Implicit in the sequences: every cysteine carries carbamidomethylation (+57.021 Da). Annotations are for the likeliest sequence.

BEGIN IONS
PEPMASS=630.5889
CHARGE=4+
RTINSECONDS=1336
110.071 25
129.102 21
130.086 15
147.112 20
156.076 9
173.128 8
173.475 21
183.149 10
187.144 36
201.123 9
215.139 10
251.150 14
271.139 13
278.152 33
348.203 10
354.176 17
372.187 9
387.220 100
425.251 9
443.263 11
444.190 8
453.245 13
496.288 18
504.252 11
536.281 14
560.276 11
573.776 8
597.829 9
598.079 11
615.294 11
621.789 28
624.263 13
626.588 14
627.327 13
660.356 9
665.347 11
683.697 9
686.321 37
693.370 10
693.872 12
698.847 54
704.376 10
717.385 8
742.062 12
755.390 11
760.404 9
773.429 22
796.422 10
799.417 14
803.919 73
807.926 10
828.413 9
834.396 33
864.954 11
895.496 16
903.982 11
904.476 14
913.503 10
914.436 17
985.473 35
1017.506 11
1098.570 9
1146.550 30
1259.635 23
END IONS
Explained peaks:
147.112  y1+ +K
278.152  y2+ +M
504.252  y4+ +PE
660.356  y5+ +R
773.429  y6+ +I
387.220  y6++
1017.506  y8+ +ED
1146.550  y9+ +E
573.776  y9++
1259.635  y10+ +L
698.847  y11++ +H
755.390  y12++ +L
803.919  y13++ +P
536.281  y13+++
903.982  y15++ +TV
683.697  y16+++ +K(gg)
372.187  b2+ +EK(gg)
913.503  b6+
129.102  y1-H2O+
130.086  y1-NH3+
354.176  b2-H2O+
453.245  b3-H2O+
796.422  b5-H2O+
895.496  b6-H2O+
807.926  b12-NH3++
864.954  b13-H2O++
443.263  a3+
173.128  int TV-CO
201.123  int TV
251.150  int LH
348.203  int PLH
496.288  int IRPE
110.071  imm(H)
904.476  y15++ iso1
Best match: EK(gg)VK(gg)TVPLHLEEDIRPEMK
Assignment confidence: 90%
Molecular formula: C109H183N31O35S; Bond coverage: 14 of 18; Species: Mus musculus; Precursor neutral mass: 2518.326 Da; Residues whose order the peaks leave open: E1-K2, T5-V6, E12-D13, P16-E17

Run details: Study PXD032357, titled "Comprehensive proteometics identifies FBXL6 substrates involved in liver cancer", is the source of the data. The sample comes from Mus musculus. Conditions of this sample: material: liver tissue; health: hepatocellular carcinoma. Digestion enzyme: trypsin. Fragmentation: HCD; instrument: Orbitrap Fusion.